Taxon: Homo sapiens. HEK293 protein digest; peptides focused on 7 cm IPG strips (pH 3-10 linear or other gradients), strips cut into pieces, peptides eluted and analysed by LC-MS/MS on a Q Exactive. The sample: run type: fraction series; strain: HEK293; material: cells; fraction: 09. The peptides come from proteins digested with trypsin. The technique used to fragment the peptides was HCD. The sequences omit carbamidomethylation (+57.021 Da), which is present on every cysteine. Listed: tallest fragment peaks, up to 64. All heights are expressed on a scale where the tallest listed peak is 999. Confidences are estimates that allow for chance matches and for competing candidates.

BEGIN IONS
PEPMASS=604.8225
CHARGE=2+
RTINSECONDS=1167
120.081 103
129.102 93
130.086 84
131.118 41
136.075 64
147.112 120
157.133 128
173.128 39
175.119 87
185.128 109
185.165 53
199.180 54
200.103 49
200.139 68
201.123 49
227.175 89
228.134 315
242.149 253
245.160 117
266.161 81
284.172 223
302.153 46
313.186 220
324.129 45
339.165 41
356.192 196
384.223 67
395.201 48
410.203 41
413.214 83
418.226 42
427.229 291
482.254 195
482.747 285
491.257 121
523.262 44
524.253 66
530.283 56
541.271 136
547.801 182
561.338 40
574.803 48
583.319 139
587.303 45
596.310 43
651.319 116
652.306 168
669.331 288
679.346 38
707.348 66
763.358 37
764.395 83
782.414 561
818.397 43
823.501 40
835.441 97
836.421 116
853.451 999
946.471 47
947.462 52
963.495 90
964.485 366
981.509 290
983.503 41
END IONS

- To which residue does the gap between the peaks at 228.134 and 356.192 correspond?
  That is a gap of 128.058, so it matches glutamine (Q) (residue mass 128.059).

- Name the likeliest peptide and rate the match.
  [Carbamyl]-ALQALQQEHK
Match confidence: firm

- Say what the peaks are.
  {"y1-H2O": 129.102, "y1-NH3": 130.086, "y1": 147.112, "AL-CO internal": 157.133, "AL internal": 185.128, "QA internal": 200.103, "a2": 200.139, "b2": 228.134, "LQ internal": 242.149, "y2-H2O": 266.161, "y2": 284.172, "LQA internal": 313.186, "b3-NH3": 339.165, "b3": 356.192, "y3-H2O": 395.201, "b4-NH3": 410.203, "y3": 413.214, "y7-H2O²⁺": 418.226, "b4": 427.229, "y8-H2O²⁺": 482.254, "y8-NH3²⁺": 482.747, "y8²⁺": 491.257, "y4-H2O": 523.262, "y4": 541.271, "y9²⁺": 547.801, "parent-NH3²⁺": 596.310, "y5-H2O": 651.319, "y5-NH3": 652.306, "y5": 669.331, "y6": 782.414, "y7-H2O": 835.441, "y7-NH3": 836.421, "y7": 853.451, "y8-H2O": 963.495, "y8-NH3": 964.485, "y8": 981.509}